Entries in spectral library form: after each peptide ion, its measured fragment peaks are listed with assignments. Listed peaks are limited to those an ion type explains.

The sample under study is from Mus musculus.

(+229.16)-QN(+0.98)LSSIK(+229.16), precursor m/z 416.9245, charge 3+
230.171 <23> "whole tag"
330.235 <6> "a1"
358.230 <22> "b1"
359.250 <2> "y1-NH3"
376.277 <68> "y1"
456.231 <2> "b2-NH3"
473.257 <100> "b2"
489.361 <14> "y2"
558.348 <5> "a3"
576.394 <11> "y3"
586.342 <12> "b3"
645.379 <3> "a4"
655.364 <10> "b4-H2O"
663.427 <5> "y4"
673.374 <6> "b4"
732.412 <2> "a5"
742.396 <4> "b5-H2O"
760.407 <2> "b5"
Match confidence: 98%

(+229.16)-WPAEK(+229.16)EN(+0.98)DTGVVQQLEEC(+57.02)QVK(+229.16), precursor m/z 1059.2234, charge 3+
133.043 <3> "immonium C(cam)"
230.171 <100> "whole tag"
376.276 <33> "y1"
388.255 <19> "a1"
416.250 <29> "b1"
475.345 <14> "y2"
586.379 <3> "y3-NH3"
603.404 <7> "y3"
657.859 <8> "b7 2+"
713.384 <4> "b4"
715.374 <14> "b8 2+"
763.435 <10> "y4"
765.897 <5> "b9 2+"
784.443 <3> "internal-PAEK(+229.16)E"
794.408 <15> "b10 2+"
843.942 <11> "b11 2+"
892.478 <8> "y5"
899.470 <8> "internal-PAEK(+229.16)EN(+0.98)"
957.507 <3> "b13 2+"
1021.522 <8> "y6"
1134.606 <7> "y7"
1429.739 <3> "b8"
Match confidence: 99%

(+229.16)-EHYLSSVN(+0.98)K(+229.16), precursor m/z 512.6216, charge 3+
110.072 <16> "immonium H"
136.076 <81> "immonium Y"
159.113 <6> "internal-SV-CO"
183.113 <2> "internal-LS-H2O"
187.108 <2> "internal-SV"
201.124 <2> "internal-LS"
230.171 <29> "whole tag"
248.640 <11> "b2 2+"
330.172 <10> "b3 2+"
331.218 <5> "a1"
359.213 <26> "b1"
376.276 <41> "y1"
386.714 <3> "b4 2+"
421.225 <5> "b5-H2O 2+"
430.230 <2> "b5 2+"
468.278 <16> "a2"
491.304 <34> "y2"
496.273 <100> "b2"
590.373 <10> "y3"
631.341 <10> "a3"
659.336 <22> "b3"
677.405 <12> "y4"
746.426 <2> "y5-H2O"
764.437 <21> "y5"
772.419 <3> "b4"
877.521 <2> "y6"
Match confidence: 99%